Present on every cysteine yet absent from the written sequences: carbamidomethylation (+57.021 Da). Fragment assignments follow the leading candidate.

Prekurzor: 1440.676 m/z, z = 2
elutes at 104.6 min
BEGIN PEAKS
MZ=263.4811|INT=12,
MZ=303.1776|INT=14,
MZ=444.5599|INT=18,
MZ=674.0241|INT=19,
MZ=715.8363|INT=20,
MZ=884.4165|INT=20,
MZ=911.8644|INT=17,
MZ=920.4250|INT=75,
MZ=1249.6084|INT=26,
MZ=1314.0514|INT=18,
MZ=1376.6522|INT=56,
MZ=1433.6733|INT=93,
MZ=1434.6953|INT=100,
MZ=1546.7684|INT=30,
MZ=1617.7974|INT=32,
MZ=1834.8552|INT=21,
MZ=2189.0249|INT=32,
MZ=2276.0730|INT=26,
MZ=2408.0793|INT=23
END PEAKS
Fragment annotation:
- 303.18: y2
- 920.43: y8
- 1376.65: y14
- 1433.67: y15
- 1546.77: y16
- 1617.80: y17
Call: GSLGYQSPEQTDAIGGAGATVGESMNVQR
Assignment confidence: 60%
Alternative assignments: other 40%
Observed mass: 2879.337 Da

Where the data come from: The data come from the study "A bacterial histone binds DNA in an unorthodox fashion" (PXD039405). Sample conditions: organism: Bdellovibrio bacteriovorus; material: cells; extract: whole cell extract; method: Q Exactive, HCD, 120 min gradient. The proteins underwent trypsin digestion. Fragmentation was carried out by HCD.